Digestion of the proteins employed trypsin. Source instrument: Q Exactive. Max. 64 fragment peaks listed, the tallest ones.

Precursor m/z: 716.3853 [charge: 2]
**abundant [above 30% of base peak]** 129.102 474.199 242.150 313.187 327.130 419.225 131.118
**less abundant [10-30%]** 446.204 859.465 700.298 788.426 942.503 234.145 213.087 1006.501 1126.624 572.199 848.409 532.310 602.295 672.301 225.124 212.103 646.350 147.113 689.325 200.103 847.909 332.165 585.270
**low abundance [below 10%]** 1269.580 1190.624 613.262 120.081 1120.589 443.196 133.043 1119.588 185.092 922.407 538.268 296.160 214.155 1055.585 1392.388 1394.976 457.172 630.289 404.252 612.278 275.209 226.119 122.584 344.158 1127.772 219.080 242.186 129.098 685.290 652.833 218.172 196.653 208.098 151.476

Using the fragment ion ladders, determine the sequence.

With m/z 716.3853 and charge 2+, the precursor has a neutral mass of 1430.756 Da.

y series read C-terminus first; origin at water plus a proton (19.018):
y1 147.113: +128.095 = K
y2 234.145: +87.032 = S
y4 419.225: +185.080 = a gap consistent with A + N, or G + Q
y5 532.310: +113.085 = L/I
y6 646.350: +114.040 = N
y8 788.426: +142.076 = a mass that would fit A + A
y9 859.465: +71.039 = A
y10 1006.501: +147.036 = M(+15.99)
y11 1119.588: +113.087 = L/I
y12 1190.624: +71.036 = A
Beyond the last y ion, up to the whole peptide (MH+): 241.14 = a gap consistent with L/I + Q

b series (read from the N-terminus; start 1.007, a proton):
b2 242.150: +241.143 = a gap consistent with L/I + Q
b3 313.187: +71.037 = A

What the steps support is [241.143 Da]ALM(ox)A[142.076 Da]NL[185.080 Da]SK; they leave the rest open. Mass does not tell L from I, so L stands for either.

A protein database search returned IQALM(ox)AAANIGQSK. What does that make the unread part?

IQ accounts for the 241.143 gap (calc. 241.143).
AA accounts for the 142.076 gap (calc. 142.074).
GQ accounts for the 185.080 gap (calc. 185.080).
Peptide mass: 1430.755 Da (calculated).

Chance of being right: 0.99
Matched peaks:
129.102: y1-H2O
242.150: b2
313.187: b3
419.225: y4
859.465: y9
788.426: y8
942.503: y10-CH4SO
234.145: y2
1006.501: y10
1126.624: y12-CH4SO
532.310: y5
225.124: b2-NH3
646.350: y6
147.113: y1
332.165: int. ALM(ox)
1190.624: y12
1120.589: y11 iso1
1119.588: y11
296.160: b3-NH3
214.155: a2
1055.585: y11-CH4SO